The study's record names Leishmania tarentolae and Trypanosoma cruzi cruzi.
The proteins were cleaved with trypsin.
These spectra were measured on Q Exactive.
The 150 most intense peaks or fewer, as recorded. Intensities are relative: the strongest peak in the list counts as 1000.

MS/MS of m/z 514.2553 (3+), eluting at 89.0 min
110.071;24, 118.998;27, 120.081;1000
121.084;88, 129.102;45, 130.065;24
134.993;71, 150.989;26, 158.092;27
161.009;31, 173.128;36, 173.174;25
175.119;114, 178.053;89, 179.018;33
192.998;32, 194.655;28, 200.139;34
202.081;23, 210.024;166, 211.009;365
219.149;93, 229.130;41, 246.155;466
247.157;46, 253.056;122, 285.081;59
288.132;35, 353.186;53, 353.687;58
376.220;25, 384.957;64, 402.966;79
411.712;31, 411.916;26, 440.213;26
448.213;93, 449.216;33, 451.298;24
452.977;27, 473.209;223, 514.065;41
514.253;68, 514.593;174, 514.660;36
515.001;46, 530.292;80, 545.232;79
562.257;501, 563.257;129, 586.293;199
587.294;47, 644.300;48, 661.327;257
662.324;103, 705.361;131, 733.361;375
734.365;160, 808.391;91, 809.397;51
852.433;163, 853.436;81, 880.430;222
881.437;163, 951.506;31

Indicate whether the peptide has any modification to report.
No modifications to list.

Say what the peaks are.
175.119 = y1+ +R | 246.155 = y2+ +A | 448.213 = y4+ +SD | 562.257 = y5+ +N | 661.327 = y6+ +V | 808.391 = y7+ +F | 473.209 = b5+ | 586.293 = b6+ +L | 733.361 = b7+ +F | 880.430 = b8+ +F | 158.092 = y1-NH3+ | 229.130 = y2-NH3+ | 545.232 = y5-NH3+ | 644.300 = y6-NH3+ | 705.361 = a7+ | 852.433 = a8+ | 514.253 = precursor+++ | 202.081 = internal NS | 120.081 = imm F | 121.084 = imm F 13C | 247.157 = y2+ 13C | 449.216 = y4+ 13C | 563.257 = y5+ 13C | 587.294 = b6+ 13C | 734.365 = b7+ 13C | 809.397 = y7+ 13C | 853.436 = a8+ 13C | 881.437 = b8+ 13C

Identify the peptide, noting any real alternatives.
SGRGDLFFVNSDAR
Chance of being right: 0.99

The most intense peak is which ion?
The peak at m/z 120.081 is imm F: the immonium ion of phenylalanine.

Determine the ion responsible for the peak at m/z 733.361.
That peak, m/z 733.361, is b7+: the first 7 residues (SGRGDLF), charge 1+.